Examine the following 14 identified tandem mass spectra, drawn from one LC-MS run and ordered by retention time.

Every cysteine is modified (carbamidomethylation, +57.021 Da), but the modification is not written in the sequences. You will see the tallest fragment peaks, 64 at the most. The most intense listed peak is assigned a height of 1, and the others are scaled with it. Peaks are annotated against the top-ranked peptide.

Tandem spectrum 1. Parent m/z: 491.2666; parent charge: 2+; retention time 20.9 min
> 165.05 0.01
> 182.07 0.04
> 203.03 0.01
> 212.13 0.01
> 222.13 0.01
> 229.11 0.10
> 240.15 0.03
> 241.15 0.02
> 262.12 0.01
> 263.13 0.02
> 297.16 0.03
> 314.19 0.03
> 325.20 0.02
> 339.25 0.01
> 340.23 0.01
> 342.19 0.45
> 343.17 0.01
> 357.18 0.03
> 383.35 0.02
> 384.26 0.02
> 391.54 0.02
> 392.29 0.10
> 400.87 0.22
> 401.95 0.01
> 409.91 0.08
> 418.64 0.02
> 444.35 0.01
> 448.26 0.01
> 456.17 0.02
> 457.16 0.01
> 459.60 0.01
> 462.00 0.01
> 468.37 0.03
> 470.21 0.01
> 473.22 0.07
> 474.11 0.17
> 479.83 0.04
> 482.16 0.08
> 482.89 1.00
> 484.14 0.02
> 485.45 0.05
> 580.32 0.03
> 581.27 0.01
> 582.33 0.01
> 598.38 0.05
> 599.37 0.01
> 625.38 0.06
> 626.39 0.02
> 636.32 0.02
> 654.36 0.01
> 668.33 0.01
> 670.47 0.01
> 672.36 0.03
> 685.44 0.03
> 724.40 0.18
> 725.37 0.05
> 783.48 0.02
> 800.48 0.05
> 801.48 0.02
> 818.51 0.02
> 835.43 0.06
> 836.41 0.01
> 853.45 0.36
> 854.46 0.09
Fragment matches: 182.07 y1; 297.16 y2; 384.26 y3; 625.38 y5; 724.40 y6; 853.45 y7; 357.18 b3; 485.45 b4; 598.38 b5; 685.44 b6; 800.48 b7; 400.87 b7^2+; 835.43 y7-18; 240.15 b2-18; 468.37 b4-17; 580.32 b5-18; 783.48 b7-17; 599.37 b5 13C; 626.39 y5 13C; 725.37 y6 13C; 801.48 b7 13C; 854.46 y7 13C
Rank 1: KEVKLSDY [99%]

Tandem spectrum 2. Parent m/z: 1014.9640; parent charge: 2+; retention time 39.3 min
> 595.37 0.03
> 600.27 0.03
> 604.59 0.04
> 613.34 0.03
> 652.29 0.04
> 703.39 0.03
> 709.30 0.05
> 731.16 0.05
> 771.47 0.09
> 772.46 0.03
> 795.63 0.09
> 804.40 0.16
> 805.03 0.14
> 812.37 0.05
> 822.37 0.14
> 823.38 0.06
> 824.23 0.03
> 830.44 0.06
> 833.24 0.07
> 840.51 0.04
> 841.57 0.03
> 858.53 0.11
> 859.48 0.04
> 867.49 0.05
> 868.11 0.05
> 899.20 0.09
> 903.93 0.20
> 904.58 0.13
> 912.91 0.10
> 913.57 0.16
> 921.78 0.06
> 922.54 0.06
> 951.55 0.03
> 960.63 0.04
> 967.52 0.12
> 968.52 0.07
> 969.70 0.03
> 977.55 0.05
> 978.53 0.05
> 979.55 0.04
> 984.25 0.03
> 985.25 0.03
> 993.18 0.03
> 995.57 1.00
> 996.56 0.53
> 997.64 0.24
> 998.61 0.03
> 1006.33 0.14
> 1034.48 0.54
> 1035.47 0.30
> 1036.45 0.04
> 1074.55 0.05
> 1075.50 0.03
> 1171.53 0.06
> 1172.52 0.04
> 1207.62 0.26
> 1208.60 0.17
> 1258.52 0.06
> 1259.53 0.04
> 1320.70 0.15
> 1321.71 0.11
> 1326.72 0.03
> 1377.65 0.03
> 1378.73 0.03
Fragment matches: 652.29 y5; 709.30 y6; 822.37 y7; 1034.48 y9; 1171.53 y10; 1258.52 y11; 771.47 b7; 858.53 b8; 995.57 b9; 1207.62 b11; 1320.70 b12; 1377.65 b13; 912.91 b17^2+; 840.51 b8-18; 977.55 b9-18; 978.53 b9-17; 1074.55 b10-18; 830.44 a8; 967.52 a9; 804.40 y7-18 or b15^2+; 1006.33 prec-18^2+; 772.46 b7 13C; 823.38 y7 13C; 859.48 b8 13C; 979.55 b9-17 13C; 996.56 b9 13C; 1035.47 y9 13C; 1172.52 y10 13C; 1208.60 b11 13C; 1259.53 y11 13C; 1321.71 b12 13C; 1378.73 b13 13C
Rank 1: LRGSQTQSHPDLGTEGCW [99%]

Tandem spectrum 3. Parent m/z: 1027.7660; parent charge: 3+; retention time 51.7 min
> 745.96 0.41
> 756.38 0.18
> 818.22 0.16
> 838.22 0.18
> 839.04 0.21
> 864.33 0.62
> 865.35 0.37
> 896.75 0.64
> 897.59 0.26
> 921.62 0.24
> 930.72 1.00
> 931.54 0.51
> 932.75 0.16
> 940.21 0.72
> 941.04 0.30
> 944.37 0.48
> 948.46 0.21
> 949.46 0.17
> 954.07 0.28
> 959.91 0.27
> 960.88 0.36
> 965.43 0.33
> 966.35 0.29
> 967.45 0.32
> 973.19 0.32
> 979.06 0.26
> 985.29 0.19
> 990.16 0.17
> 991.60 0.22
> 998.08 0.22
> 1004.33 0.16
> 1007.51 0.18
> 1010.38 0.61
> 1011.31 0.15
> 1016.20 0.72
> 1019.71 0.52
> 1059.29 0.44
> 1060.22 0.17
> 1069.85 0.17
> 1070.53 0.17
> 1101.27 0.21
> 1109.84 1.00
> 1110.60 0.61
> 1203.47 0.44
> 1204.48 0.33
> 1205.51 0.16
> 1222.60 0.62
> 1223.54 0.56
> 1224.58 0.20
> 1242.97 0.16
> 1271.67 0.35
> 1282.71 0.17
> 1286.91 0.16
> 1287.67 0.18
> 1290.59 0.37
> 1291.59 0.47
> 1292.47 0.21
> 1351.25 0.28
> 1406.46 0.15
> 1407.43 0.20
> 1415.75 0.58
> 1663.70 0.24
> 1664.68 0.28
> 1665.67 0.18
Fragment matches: 864.33 y7; 965.43 y8; 1663.70 y14; 896.75 y15^2+; 940.21 y16^2+; 1069.85 y18^2+; 1242.97 y21^2+; 944.37 b10; 1203.47 b12; 1290.59 b13; 838.22 b16^2+; 930.72 b18^2+; 979.06 b19^2+; 1059.29 b20^2+; 1109.84 b21^2+; 1286.91 b24^2+; 921.62 b18-18^2+; 1222.60 y10 or b23^2+; 865.35 y7 13C; 1204.48 b12 13C; 1664.68 y14 13C
Rank 1: QVGGAQGCGECVSKPCPSPCTPEQQESF [90%]

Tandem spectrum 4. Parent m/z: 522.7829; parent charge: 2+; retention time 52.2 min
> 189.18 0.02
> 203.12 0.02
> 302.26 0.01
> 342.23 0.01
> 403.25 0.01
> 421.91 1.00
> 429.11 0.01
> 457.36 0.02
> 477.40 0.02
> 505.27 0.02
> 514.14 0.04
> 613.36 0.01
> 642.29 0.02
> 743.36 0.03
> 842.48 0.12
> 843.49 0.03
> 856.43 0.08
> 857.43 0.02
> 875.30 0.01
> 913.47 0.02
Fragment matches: 189.18 y2; 302.26 y3; 403.25 y4; 842.48 y8; 421.91 y8^2+; 203.12 b2; 642.29 b6; 743.36 b7; 856.43 b8; 913.47 b9; 843.49 y8 13C; 857.43 b8 13C
Rank 1: SDPDKVTIGL [99%]

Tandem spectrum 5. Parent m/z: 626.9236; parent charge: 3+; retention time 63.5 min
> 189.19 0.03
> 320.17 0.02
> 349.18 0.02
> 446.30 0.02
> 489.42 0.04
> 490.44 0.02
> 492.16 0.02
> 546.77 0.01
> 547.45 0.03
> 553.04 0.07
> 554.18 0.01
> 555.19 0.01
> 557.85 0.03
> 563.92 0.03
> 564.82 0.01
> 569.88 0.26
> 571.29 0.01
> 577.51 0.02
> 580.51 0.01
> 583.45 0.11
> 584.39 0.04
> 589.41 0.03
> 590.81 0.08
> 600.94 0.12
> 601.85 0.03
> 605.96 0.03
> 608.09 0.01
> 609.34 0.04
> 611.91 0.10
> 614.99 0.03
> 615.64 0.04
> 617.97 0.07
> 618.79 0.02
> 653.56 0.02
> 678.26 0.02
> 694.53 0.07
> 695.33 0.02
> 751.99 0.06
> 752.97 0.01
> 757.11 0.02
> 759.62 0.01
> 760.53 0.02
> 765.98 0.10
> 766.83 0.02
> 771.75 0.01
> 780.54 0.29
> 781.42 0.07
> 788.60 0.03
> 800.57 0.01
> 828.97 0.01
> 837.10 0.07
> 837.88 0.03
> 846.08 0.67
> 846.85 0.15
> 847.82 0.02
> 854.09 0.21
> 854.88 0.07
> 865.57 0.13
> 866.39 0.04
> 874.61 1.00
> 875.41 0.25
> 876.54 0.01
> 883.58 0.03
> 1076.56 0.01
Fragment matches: 189.19 y2; 349.18 y3; 557.85 y10^2+; 694.53 y12^2+; 751.99 y13^2+; 780.54 y14^2+; 854.09 y15^2+; 569.88 y15^3+; 589.41 b10^2+; 765.98 b14^2+; 846.08 b15^2+; 874.61 b16^2+; 583.45 b16^3+; 865.57 b16-18^2+
Rank 1: GDFGDWSDHCPKGACGL [99%]

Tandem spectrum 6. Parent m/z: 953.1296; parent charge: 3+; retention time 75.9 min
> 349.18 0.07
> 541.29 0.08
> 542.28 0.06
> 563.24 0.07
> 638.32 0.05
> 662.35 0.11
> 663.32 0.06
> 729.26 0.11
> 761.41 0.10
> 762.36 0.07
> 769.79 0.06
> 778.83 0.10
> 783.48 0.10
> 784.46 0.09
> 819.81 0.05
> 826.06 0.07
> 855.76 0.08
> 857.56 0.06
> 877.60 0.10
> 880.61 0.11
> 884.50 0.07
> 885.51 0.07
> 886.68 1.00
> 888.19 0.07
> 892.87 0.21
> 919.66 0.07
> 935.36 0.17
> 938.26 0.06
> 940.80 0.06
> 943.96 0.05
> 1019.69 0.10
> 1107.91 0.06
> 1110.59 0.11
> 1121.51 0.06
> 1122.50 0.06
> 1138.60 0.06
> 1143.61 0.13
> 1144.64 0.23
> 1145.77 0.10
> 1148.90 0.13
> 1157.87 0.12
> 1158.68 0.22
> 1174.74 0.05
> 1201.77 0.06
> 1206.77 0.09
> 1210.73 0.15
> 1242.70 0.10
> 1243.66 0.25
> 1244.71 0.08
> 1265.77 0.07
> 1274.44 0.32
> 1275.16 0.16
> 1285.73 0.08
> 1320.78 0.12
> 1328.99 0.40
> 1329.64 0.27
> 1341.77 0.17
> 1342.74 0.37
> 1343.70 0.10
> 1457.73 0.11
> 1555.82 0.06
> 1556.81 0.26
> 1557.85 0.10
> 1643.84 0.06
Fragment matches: 638.32 y5; 1138.60 y9; 819.81 y14^2+; 855.76 y15^2+; 1019.69 y18^2+; 1148.90 y20^2+; 1206.77 y21^2+; 1285.73 y23^2+; 857.56 y23^3+; 1328.99 y24^2+; 886.68 y24^3+; 940.80 b18^2+; 1110.59 b21^2+; 1210.73 b23^2+; 1274.44 b24^2+; 892.87 b25^3+; 1121.51 y9-17; 1265.77 b24-18^2+
Rank 1: TVSGTDCVAKEATEAAKCNLLAEKQY [99%]

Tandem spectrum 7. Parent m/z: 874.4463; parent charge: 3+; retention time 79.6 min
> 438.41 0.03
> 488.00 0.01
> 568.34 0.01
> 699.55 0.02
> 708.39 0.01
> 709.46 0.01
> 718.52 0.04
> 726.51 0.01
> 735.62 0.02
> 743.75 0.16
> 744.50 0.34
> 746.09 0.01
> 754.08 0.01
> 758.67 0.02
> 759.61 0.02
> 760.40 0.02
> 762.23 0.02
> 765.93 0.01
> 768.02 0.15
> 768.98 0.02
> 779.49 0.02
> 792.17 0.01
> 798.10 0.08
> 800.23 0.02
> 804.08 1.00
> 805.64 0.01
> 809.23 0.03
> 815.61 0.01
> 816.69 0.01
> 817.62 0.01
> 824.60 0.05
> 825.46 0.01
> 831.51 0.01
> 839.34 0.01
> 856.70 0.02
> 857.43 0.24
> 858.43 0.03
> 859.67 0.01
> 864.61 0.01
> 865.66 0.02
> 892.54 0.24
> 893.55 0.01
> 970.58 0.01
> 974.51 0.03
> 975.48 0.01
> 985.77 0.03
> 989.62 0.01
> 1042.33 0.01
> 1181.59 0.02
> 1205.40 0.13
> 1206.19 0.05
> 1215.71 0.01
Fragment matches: 438.41 y8^2+; 974.51 y9; 804.08 y16^2+; 985.77 y19^2+; 1205.40 y24^2+; 824.60 b17^2+; 768.02 b23^3+; 857.43 y8-18; 975.48 y9 13C
Rank 1: LVPGTALPHEGSMNSGVVPACARSTL [90%]

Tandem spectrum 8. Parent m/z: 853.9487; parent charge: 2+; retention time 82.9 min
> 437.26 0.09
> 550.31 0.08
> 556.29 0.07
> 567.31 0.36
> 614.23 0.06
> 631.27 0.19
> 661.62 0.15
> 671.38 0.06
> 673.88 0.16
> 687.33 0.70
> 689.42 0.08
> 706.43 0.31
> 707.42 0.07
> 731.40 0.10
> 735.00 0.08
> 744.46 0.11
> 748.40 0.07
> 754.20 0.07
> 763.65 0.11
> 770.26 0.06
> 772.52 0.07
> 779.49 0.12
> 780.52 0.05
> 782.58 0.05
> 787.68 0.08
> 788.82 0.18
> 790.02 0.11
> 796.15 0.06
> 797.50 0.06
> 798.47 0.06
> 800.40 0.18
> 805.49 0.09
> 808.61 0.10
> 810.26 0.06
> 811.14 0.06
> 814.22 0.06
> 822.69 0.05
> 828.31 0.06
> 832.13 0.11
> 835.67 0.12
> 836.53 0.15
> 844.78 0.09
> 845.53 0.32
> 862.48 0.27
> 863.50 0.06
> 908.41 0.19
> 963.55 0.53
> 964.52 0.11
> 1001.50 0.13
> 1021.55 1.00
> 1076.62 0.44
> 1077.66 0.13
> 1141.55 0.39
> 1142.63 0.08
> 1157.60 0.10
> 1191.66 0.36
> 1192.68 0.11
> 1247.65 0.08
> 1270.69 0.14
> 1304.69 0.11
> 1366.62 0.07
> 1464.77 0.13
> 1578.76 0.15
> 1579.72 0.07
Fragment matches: 437.26 y4; 550.31 y5; 706.43 y6; 805.49 y7; 862.48 y8; 963.55 y9; 1076.62 y10; 1191.66 y11; 1304.69 y12; 1464.77 y13; 1578.76 y14; 631.27 b5; 744.46 b6; 1001.50 b9; 1157.60 b10; 1270.69 b11; 735.00 b13^2+; 763.65 b14^2+; 689.42 y6-17; 614.23 b5-17; 828.31 b7-17; 844.78 prec-18^2+; 707.42 y6 13C; 863.50 y8 13C; 964.52 y9 13C; 1077.66 y10 13C; 1192.68 y11 13C; 1579.72 y14 13C
Rank 1: KNCIDITGVRLPTGY [99%]

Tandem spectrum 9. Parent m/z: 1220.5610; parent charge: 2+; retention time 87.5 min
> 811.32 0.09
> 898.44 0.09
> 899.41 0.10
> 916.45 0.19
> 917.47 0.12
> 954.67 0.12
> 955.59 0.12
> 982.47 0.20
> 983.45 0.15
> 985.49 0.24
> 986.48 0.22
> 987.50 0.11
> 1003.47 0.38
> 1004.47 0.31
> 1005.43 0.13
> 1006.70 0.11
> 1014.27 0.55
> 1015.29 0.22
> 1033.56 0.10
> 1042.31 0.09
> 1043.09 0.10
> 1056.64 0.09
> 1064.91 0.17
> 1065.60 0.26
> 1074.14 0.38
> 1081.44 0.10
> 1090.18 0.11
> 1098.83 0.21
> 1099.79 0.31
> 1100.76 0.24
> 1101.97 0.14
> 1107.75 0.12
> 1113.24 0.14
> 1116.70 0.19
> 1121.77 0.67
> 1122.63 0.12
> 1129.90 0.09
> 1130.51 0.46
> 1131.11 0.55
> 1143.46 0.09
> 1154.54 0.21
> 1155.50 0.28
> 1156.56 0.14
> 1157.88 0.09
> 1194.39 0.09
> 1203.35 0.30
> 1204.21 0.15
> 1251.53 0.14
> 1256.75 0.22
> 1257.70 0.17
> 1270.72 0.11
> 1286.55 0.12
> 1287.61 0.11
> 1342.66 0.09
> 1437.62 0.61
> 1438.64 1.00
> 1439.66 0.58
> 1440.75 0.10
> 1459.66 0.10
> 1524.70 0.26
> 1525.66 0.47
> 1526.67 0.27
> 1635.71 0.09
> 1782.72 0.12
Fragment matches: 811.32 y6; 982.47 y8; 1154.54 y10; 1437.62 y13; 1524.70 y14; 1006.70 y18^2+; 916.45 b8; 1003.47 b9; 1286.55 b12; 1130.51 b21^2+; 1635.71 y15-17; 898.44 b8-18; 899.41 b8-17; 985.49 b9-18; 917.47 b8 13C; 983.45 y8 13C; 1287.61 b12 13C
Rank 1: MLLATEEQSPGEGDGNCVTRIY [99%]

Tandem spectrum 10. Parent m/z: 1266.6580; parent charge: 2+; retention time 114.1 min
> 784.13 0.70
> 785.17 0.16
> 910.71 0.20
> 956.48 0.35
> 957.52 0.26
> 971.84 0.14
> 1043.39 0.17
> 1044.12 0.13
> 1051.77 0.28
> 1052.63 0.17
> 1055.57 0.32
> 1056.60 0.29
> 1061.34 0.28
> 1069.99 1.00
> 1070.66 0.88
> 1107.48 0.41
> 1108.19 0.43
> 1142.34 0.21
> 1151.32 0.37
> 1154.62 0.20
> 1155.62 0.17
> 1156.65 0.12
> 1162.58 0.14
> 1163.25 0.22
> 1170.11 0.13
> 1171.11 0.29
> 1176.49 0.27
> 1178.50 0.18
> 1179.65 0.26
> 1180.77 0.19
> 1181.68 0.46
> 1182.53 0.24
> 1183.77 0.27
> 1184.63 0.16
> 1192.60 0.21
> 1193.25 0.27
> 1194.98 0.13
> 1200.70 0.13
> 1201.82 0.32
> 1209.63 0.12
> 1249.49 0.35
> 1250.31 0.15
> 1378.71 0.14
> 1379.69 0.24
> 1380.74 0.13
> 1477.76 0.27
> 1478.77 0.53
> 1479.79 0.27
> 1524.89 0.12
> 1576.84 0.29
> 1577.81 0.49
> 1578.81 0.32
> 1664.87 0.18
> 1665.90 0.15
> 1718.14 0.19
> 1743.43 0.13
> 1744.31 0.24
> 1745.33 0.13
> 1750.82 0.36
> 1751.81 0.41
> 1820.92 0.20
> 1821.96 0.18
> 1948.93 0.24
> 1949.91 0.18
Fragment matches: 956.48 y9; 1055.57 y10; 1154.62 y11; 1069.99 y20^2+; 1178.50 b11; 1378.71 b13; 1477.76 b14; 1576.84 b15; 910.71 b18^2+; 957.52 y9 13C; 1155.62 y11 13C
Rank 1: (pyro)-QAPDLRGISEQSLVVSGVQHQSTL [90%]

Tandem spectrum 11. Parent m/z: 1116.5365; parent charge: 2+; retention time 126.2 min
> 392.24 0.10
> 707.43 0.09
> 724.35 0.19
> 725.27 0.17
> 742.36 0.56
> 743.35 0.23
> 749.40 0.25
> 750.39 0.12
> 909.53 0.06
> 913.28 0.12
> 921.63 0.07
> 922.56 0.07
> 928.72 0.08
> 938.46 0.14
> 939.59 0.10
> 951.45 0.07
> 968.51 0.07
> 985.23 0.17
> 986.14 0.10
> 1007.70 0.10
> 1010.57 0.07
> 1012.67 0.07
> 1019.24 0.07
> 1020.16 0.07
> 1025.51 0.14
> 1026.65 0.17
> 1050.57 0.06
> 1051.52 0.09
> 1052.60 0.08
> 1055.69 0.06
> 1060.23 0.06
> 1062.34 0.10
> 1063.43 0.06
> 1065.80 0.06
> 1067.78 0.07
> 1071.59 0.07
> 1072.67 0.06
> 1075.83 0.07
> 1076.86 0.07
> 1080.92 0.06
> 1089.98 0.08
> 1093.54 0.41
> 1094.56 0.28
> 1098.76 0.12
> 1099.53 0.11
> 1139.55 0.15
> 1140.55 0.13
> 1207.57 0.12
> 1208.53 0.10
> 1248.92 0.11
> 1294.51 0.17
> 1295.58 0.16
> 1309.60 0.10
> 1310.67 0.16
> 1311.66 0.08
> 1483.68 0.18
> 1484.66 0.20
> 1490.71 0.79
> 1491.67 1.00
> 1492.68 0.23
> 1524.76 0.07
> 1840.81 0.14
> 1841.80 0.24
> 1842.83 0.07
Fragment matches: 392.24 y3; 749.40 y6; 909.53 y7; 1093.54 y9; 1207.57 y10; 1294.51 y11; 1490.71 y13; 742.36 b7; 938.46 b9; 1025.51 b10; 1139.55 b11; 1483.68 b14; 1840.81 b17; 724.35 b7-18; 921.63 b9-17; 743.35 b7 13C; 750.39 y6 13C; 939.59 b9 13C; 1094.56 y9 13C; 1140.55 b11 13C; 1208.53 y10 13C; 1295.58 y11 13C; 1484.66 b14 13C
Rank 1: QGQLDSIPVSNPSCPM(ox)IPLY [90%]

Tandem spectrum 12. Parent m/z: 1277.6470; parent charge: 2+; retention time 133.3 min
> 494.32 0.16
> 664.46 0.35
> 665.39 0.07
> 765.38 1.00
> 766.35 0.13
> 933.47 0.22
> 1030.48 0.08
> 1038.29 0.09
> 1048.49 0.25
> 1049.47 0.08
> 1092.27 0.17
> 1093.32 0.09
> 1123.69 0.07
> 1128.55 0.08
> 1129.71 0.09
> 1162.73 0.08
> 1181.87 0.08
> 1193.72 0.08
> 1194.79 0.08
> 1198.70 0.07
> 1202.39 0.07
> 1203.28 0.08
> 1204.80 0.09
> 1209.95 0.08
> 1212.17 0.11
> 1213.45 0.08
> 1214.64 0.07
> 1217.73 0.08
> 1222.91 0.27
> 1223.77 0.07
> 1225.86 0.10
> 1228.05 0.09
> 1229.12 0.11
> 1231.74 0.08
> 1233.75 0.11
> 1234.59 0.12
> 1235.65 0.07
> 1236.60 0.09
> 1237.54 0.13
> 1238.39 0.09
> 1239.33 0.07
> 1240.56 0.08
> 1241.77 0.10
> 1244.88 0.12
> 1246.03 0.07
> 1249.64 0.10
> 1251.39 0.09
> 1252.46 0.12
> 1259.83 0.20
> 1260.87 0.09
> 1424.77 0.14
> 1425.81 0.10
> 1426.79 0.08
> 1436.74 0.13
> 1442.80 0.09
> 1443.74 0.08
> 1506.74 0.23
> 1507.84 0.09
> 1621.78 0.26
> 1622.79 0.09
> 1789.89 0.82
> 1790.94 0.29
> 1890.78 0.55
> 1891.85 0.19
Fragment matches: 765.38 y8; 933.47 y10; 1048.49 y11; 1234.59 y12; 1436.74 y14; 1890.78 y18; 664.46 b6; 1233.75 b11; 1506.74 b13; 1621.78 b14; 1789.89 b16; 1030.48 y11-18; 665.39 b6 13C; 766.35 y8 13C; 1049.47 y11 13C; 1235.65 y12 13C; 1507.84 b13 13C; 1622.79 b14 13C; 1790.94 b16 13C; 1891.85 y18 13C
Rank 1: VLQPLLPQTQDSWDPAPPPSDPGV [90%]

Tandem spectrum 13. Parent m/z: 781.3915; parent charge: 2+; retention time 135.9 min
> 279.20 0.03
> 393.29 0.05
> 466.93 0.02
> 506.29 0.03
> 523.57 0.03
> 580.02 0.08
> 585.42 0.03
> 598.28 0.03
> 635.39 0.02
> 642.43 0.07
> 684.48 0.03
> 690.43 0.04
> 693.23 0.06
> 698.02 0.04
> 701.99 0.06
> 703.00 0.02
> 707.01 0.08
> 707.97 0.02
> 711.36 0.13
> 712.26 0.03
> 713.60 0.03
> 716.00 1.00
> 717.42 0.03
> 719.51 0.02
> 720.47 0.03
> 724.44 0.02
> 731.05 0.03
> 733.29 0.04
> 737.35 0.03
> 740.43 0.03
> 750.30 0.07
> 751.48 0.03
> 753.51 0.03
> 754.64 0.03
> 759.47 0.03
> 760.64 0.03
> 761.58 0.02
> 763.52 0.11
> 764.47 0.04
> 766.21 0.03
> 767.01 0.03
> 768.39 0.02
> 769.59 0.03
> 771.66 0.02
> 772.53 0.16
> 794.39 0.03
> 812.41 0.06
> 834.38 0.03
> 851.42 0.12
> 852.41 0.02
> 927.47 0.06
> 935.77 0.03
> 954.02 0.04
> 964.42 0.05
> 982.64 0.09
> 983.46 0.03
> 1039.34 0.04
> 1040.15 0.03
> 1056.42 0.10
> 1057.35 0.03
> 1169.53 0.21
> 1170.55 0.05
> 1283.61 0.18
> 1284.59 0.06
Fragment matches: 279.20 y2; 393.29 y3; 506.29 y4; 635.39 y5; 750.30 y6; 851.42 y7; 964.42 y8; 690.43 y12^2+; 598.28 b6; 711.36 b7; 812.41 b8; 927.47 b9; 1056.42 b10; 1169.53 b11; 1283.61 b12; 716.00 b13^2+; 733.29 y6-17; 834.38 y7-17; 794.39 b8-18; 772.53 prec-18^2+; 712.26 b7 13C; 751.48 y6 13C; 852.41 y7 13C; 1057.35 b10 13C; 1170.55 b11 13C; 1284.59 b12 13C
Rank 1: (pyro)-QAKADTLTDEINFL [99%]

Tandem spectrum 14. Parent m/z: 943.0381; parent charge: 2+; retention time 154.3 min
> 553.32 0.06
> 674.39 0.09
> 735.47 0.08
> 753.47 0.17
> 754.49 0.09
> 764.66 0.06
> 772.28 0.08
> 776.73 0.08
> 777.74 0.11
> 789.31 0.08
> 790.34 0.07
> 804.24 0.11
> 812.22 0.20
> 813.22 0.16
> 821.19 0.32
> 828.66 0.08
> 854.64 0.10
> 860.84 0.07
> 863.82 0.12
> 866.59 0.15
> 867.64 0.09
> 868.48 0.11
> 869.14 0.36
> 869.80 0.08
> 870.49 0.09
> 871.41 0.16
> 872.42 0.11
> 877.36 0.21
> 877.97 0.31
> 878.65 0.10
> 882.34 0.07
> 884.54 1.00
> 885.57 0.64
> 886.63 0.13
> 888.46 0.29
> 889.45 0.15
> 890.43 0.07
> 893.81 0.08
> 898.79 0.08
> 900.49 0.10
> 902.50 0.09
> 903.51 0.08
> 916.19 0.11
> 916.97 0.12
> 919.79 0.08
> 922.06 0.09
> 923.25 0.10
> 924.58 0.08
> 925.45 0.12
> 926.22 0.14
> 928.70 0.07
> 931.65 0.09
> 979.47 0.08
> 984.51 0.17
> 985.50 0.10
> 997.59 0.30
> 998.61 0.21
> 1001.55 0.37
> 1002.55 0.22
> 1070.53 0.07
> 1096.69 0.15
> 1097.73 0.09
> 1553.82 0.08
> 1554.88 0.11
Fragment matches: 674.39 y6; 884.54 y8; 997.59 y9; 1096.69 y10; 789.31 b7; 888.46 b8; 1001.55 b9; 821.19 b15^2+; 979.47 y9-18; 772.28 b7-17; 870.49 b8-18; 871.41 b8-17; 984.51 b9-17; 1070.53 a10; 777.74 y14^2+ or b14^2+; 877.97 b16^2+ or y16-18^2+; 1553.82 b14 or y14; 872.42 b8-17 13C; 885.57 y8 13C; 889.45 b8 13C; 985.50 b9-17 13C; 998.61 y9 13C; 1002.55 b9 13C; 1097.73 y10 13C
Rank 1: IFAENDVVIPLKDVSLL [99%]

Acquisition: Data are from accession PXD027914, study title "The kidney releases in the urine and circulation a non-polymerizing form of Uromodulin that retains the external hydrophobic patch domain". Origin (species): Homo sapiens. The study asks whether a non-polymerizing form of uromodulin that keeps the external hydrophobic patch (THP+EHP) exists in urine and serum. Uromodulin was immunoprecipitated from human urine (after removing polymerizing THP) or from serum and digested with trypsin or chymotrypsin to map its C terminus by LC-MS/MS with different fragmentation modes. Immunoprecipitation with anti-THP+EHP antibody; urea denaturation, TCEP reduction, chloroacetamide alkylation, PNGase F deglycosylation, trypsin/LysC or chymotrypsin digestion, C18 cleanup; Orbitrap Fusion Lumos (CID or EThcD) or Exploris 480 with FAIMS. The sample: method: Orbitrap Fusion Lumos, chymotrypsin digest, CID. The protease used was chymotrypsin. Peptide fragmentation: CID. Fragment masses are of low resolution, good to about 0.5 m/z.